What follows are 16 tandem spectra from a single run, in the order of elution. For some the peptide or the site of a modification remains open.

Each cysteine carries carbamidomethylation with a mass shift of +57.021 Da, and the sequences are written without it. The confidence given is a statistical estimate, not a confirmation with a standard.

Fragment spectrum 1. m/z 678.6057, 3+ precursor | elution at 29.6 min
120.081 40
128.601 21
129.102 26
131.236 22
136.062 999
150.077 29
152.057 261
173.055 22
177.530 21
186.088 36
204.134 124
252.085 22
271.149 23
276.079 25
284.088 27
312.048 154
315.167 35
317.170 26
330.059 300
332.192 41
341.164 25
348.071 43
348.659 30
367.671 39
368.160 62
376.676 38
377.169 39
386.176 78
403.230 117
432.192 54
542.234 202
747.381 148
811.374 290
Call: DGGRSS(ph)PGGQDEGGFM(ox)AQGK, more likely than not; or DGGRS(ph)SPGGQDEGGFM(ox)AQGK, less likely
Too few site-determining ions to place the modification firmly.
Fragment assignments (first sequence): 120.081 F immonium; 129.102 y1-18; 173.055 b2; 204.134 y2; 271.149 internal-GGR; 315.167 y3-17; 332.192 y3; 348.659 b8-98^2+; 377.169 b9-98^2+; 386.176 b4; 403.230 y4; 542.234 b6-98; 747.381 y8-64; 811.374 y8

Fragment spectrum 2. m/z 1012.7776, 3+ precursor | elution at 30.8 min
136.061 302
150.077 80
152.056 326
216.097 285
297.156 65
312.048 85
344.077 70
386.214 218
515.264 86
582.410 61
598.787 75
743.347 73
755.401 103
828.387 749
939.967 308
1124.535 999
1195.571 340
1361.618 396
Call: SQSSDTEQQS(ph)PTSGGGKVAPAQPSEEGPGR, less likely; or SQSS(ph)DTEQQSPTSGGGKVAPAQPSEEGPGR, less likely; or SQS(ph)SDTEQQSPTSGGGKVAPAQPSEEGPGR, less likely; or SQSSDT(ph)EQQSPTSGGGKVAPAQPSEEGPGR, less likely
Too few site-determining ions to place the modification firmly.
Fragment assignments (first sequence): 216.097 b2; 297.156 internal-PAQ; 386.214 y4; 515.264 y5; 828.387 y8; 939.967 y20^2+; 1124.535 y11; 1195.571 y12

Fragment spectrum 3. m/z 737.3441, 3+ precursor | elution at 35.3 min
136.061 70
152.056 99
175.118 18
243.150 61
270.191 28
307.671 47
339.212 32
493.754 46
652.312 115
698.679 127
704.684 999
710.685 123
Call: RLS(ph)LGQGDSTEAATEERGPR, highly likely
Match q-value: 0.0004
Fragment assignments: 175.118 y1; 243.150 y4^2+; 270.191 b2; 307.671 y5^2+; 339.212 b3-98; 493.754 y9^2+; 652.312 y12^2+; 704.684 precursor-98^3+

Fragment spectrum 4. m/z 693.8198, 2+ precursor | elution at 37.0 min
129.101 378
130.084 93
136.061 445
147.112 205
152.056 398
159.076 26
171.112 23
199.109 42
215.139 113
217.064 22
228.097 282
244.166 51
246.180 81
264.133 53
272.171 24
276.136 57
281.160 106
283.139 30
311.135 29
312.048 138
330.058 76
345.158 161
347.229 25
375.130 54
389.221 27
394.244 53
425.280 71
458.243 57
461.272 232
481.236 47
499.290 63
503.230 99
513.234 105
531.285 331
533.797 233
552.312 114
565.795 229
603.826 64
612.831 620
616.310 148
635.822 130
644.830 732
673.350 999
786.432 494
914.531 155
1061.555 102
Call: SAS(ph)M(ox)KLPDNTVK, almost certain
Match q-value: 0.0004
Fragment assignments: 129.101 y1-18; 130.084 y1-17; 147.112 y1; 159.076 b2; 228.097 b3-98; 246.180 y2; 276.136 internal-M(ox)K; 347.229 y3; 375.130 b4-98; 389.221 internal-M(ox)KL; 461.272 y4; 499.290 y9-64^2+; 503.230 b5-98; 531.285 y9^2+; 565.795 y10-98^2+; 616.310 b6-98; 644.830 precursor-98^2+; 673.350 y6; 786.432 y7; 914.531 y8; 1061.555 y9

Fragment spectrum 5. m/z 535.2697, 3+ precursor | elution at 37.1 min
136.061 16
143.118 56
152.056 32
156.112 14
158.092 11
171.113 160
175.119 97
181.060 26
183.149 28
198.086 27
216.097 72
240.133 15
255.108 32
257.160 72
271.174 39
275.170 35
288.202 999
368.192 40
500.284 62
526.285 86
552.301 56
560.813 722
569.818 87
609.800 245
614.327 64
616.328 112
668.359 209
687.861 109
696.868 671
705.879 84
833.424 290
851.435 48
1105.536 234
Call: LGSQPIRAS(ph)NPDLR, almost certain
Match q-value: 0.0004
Fragment assignments: 143.118 a2; 158.092 y1-17; 171.113 b2; 175.119 y1; 198.086 internal-SQ-18; 216.097 internal-SQ; 240.133 b3-18; 271.174 y2-17; 288.202 y2; 368.192 b4-18; 500.284 y4; 552.301 b11-98^2+; 560.813 y10-98^2+; 609.800 y10^2+; 614.327 y5; 668.359 y12-98^2+; 696.868 y13-98^2+

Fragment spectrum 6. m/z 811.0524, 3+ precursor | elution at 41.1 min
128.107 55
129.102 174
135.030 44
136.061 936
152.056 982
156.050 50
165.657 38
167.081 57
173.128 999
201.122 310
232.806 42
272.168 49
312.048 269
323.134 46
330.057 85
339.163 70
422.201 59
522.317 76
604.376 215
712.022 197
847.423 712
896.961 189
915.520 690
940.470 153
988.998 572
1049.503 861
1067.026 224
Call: SISS(ph)PSVSSETMDKPVDLSTRK, more likely than not; or SIS(ph)SPSVSSETMDKPVDLSTRK, less likely
Too few site-determining ions to place the modification firmly.
Fragment assignments (first sequence): 129.102 y1-18; 173.128 a2; 201.122 b2; 522.317 y9^2+; 604.376 y5; 847.423 y15^2+; 896.961 y16^2+; 915.520 y8; 940.470 y17^2+; 988.998 y18^2+; 1067.026 y20-98^2+

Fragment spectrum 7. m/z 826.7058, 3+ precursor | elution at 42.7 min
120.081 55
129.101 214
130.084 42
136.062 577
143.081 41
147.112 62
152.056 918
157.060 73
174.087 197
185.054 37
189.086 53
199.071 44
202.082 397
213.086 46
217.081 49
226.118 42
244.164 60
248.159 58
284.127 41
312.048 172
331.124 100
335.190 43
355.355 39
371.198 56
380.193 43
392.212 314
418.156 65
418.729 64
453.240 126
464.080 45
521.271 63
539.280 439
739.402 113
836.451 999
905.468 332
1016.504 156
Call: NSESESNKVAAETQS(ph)PSLFGSTK, highly likely
Fragment assignments: 120.081 F immonium; 129.101 y1-18; 130.084 y1-17; 143.081 internal-AA; 147.112 y1; 174.087 a2; 185.054 b2-17; 189.086 internal-ST; 199.071 internal-SE-18; 202.082 b2; 217.081 internal-SE; 248.159 y2; 331.124 b3; 335.190 y3; 392.212 y4; 418.156 b4; 418.729 y8^2+; 453.240 y9-98^2+; 521.271 y5-18; 539.280 y5; 739.402 y7; 836.451 y8; 905.468 y9-98

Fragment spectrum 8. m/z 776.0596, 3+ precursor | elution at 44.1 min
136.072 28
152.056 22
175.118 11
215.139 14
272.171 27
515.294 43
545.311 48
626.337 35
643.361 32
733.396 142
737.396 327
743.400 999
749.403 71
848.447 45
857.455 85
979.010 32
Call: LSSARPGGLGSSS(ph)LYGLGASRPR, less likely; or LSSARPGGLGS(ph)SSLYGLGASRPR, less likely; or LSSARPGGLGSS(ph)SLYGLGASRPR, less likely
Too few site-determining ions to place the modification firmly.
Fragment assignments (first sequence): 175.118 y1; 272.171 y2; 515.294 b5; 545.311 y10^2+; 626.337 y6-17; 643.361 y6; 743.400 precursor-98^3+; 857.455 b19-98^2+; 979.010 b21-98^2+

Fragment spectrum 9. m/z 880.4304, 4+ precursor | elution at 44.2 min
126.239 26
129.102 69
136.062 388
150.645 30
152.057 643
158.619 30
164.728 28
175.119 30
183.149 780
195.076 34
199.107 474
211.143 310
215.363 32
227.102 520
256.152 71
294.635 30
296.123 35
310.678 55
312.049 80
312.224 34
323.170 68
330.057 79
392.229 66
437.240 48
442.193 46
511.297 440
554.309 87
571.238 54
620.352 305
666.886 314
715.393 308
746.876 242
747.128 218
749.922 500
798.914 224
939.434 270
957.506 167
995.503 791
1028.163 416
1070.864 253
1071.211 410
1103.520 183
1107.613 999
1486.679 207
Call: PLPEPSEQEGESVKASQEPS(ph)PKPGTEVIPAAPR, highly likely
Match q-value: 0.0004
Fragment assignments: 175.119 y1; 183.149 a2; 199.107 internal-PE-28; 211.143 b2; 227.102 internal-PE; 256.152 y5^2+; 437.240 b4; 442.193 internal-PSEQ; 511.297 y5; 554.309 y11^2+; 571.238 internal-PSEQE; 666.886 y13^2+; 749.922 y15-98^2+; 798.914 y15^2+; 957.506 y19-98^2+; 1028.163 y29^3+; 1103.520 y31^3+; 1107.613 y11

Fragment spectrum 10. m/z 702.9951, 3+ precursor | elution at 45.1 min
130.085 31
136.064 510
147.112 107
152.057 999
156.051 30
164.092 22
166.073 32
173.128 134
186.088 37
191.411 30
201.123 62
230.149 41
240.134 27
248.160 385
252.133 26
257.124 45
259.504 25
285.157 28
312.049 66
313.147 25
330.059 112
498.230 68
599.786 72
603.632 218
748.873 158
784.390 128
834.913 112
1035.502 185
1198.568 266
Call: LSS(ph)ATANALYSSNLRDDTK, more likely than not; or LS(ph)SATANALYSSNLRDDTK, less likely
Too few site-determining ions to place the modification firmly.
Fragment assignments (first sequence): 130.085 y1-17; 147.112 y1; 173.128 a2; 186.088 internal-AN; 201.123 b2; 230.149 y2-18; 248.160 y2; 257.124 internal-ANA; 599.786 y10^2+; 748.873 y13^2+; 784.390 y14^2+; 834.913 y15^2+; 1035.502 y9; 1198.568 y10

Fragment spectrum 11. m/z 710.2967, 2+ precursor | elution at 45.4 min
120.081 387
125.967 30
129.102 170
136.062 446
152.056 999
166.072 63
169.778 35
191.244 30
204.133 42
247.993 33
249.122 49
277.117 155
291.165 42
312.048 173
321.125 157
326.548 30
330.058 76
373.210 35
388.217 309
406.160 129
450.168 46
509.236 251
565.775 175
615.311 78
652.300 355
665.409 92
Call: (ac)-MFEEKASS(ph)PSGK, more likely than not; or (ac)-MFEEKAS(ph)SPSGK, less likely
Too few site-determining ions to place the modification firmly.
Fragment assignments (first sequence): 120.081 F immonium; 129.102 y1-18; 204.133 y2; 291.165 y3; 321.125 b2; 388.217 y4; 406.160 internal-FEE; 450.168 b3; 615.311 y7-98

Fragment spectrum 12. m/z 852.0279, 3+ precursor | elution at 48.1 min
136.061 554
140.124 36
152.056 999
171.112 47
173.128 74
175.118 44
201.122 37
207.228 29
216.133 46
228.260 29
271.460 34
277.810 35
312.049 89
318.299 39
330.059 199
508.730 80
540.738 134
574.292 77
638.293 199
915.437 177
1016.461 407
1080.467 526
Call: SLS(ph)KSDSDLLTCSPTEDATM(ox)GSR, less likely; or SLSKS(ph)DSDLLTCSPTEDATM(ox)GSR, less likely; or SLSKSDS(ph)DLLTCSPTEDATM(ox)GSR, less likely; or SLSKSDSDLLTCS(ph)PTEDATM(ox)GSR, less likely
Too few site-determining ions to place the modification firmly.
Fragment assignments (first sequence): 173.128 a2; 175.118 y1; 201.122 b2; 540.738 y10^2+; 574.292 y6-64; 638.293 y6; 915.437 b9-98; 1016.461 y10-64; 1080.467 y10

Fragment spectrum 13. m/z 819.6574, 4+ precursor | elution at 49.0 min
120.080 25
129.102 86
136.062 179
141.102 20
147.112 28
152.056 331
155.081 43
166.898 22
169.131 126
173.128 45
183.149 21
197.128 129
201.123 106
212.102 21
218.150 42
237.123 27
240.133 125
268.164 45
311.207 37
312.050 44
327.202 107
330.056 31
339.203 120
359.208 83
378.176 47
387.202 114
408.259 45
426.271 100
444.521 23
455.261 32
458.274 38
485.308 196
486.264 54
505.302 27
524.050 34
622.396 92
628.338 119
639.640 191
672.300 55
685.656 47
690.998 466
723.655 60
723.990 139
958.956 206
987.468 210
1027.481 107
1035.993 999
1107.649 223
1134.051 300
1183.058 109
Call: VPAAFPTKVPVPGPGS(ph)GGNGPEREGPEEPGLAK, highly likely
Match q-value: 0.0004
Fragment assignments: 120.080 F immonium; 129.102 y1-18; 147.112 y1; 155.081 internal-PG; 169.131 a2; 197.128 b2; 201.123 y2-17; 212.102 internal-GPG; 218.150 y2; 240.133 internal-PAA; 268.164 b3; 311.207 a4; 327.202 internal-PTK; 339.203 b4; 387.202 internal-PAAF; 426.271 internal-PTKV; 458.274 a5; 485.308 y5; 486.264 b5; 672.300 y20^3+; 723.655 y22^3+; 723.990 y22^3+ M+1; 958.956 y20-98^2+; 987.468 y21-98^2+; 1035.993 y22-98^2+; 1107.649 b11; 1134.051 y24-98^2+; 1183.058 y24^2+

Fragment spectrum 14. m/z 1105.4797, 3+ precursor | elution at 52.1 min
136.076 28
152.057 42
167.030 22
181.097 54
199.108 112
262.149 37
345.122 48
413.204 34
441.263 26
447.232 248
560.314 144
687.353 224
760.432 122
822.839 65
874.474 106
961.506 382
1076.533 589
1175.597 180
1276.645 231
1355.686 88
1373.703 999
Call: SGMS(ph)PEQSRFQSDSSSYPTVDSNSLLGQSR, about even; or SGMSPEQSRFQS(ph)DSSSYPTVDSNSLLGQSR, less likely; or SGMSPEQSRFQSDS(ph)SSYPTVDSNSLLGQSR, less likely; or SGMSPEQSRFQSDSS(ph)SYPTVDSNSLLGQSR, less likely
Too few site-determining ions to place the modification firmly.
Fragment assignments (first sequence): 136.076 Y immonium; 181.097 internal-PT-18; 199.108 internal-PT; 262.149 y2; 345.122 b4-98; 413.204 internal-PTVD; 447.232 y4; 560.314 y5; 687.353 y13^2+; 760.432 y7; 874.474 y8; 961.506 y9; 1076.533 y10; 1175.597 y11; 1276.645 y12; 1355.686 y13-18; 1373.703 y13

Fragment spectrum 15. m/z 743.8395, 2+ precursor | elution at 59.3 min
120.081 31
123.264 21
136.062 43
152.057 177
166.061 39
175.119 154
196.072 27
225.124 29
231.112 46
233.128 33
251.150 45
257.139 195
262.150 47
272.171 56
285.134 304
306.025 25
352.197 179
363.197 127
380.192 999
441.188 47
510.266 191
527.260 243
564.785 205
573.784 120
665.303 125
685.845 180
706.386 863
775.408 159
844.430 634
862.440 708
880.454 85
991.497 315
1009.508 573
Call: (ac)-SIHFSS(ph)PVFTSR, highly likely
Fragment assignments: 120.081 F immonium; 175.119 y1; 225.124 b2-18; 251.150 internal-IH; 257.139 internal-HF-28; 262.150 y2; 285.134 internal-HF; 352.197 a3; 363.197 y3; 380.192 b3; 510.266 y4; 527.260 b4; 573.784 y10-98^2+; 706.386 y6; 775.408 y7-98; 862.440 y8-98; 1009.508 y9-98

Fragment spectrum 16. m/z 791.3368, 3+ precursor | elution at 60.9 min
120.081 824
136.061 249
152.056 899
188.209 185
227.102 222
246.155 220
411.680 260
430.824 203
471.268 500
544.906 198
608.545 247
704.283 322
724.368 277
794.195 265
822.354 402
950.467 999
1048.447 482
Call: SAM(ox)DSPVPASM(ox)FAPEPSS(ph)PGAAR, about even; or SAM(ox)DSPVPASM(ox)FAPEPS(ph)SPGAAR, less likely
Too few site-determining ions to place the modification firmly.
Fragment assignments (first sequence): 120.081 F immonium; 227.102 internal-PE; 246.155 y2; 411.680 y8^2+; 471.268 y5; 704.283 b7; 724.368 y8-98; 822.354 y8; 950.467 y10-98; 1048.447 y10

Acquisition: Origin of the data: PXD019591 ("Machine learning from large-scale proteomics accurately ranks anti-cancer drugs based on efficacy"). Source organism: Homo sapiens. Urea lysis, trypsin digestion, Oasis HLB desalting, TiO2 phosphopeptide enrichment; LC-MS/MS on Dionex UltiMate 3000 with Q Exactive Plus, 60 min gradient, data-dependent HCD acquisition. Conditions of this sample: material: cancer cell line. Digestion enzyme: trypsin. Instrument for these spectra: Q Exactive Plus.